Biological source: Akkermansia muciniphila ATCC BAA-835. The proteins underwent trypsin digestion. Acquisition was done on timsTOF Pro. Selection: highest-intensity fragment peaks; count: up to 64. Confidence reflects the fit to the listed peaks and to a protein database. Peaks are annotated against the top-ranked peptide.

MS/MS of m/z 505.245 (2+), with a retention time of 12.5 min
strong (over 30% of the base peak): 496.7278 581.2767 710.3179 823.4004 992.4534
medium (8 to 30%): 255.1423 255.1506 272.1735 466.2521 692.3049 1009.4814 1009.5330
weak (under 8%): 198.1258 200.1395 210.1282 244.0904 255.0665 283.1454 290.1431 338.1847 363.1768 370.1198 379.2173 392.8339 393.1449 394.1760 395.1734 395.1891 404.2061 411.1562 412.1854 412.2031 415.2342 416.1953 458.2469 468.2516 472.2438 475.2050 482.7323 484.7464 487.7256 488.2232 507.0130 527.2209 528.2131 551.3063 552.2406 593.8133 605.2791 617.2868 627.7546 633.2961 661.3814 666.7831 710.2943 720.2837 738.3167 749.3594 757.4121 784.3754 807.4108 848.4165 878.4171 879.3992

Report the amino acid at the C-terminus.
Arginine, symbol R.

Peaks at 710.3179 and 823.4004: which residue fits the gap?
Between the peaks lies a gap of 113.0825, matching leucine or isoleucine (L/I), for which the residue mass is 113.0841.

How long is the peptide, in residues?
Number of residues: 8.

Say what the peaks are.
ion	m/z
y2	272.1735
y4	466.2521
y5	581.2767
y6	710.3179
y7	823.4004
y7²⁺	412.2031
b6	738.3167
y2-NH3	255.1423
y6-H2O	692.3049
precursor-NH3²⁺	496.7278
precursor	1009.4814

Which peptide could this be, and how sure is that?
1. WLEDGHPR [99%]

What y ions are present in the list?
y2, y4, y5, y6 and y7.

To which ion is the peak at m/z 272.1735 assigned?
That's y2 at m/z 272.1735, in other words the last 2 residues (PR), charge 1+.

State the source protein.
ABC transporter related (Amuc_1760, B2UMM2), residues 262 to 269.

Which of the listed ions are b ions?
b6.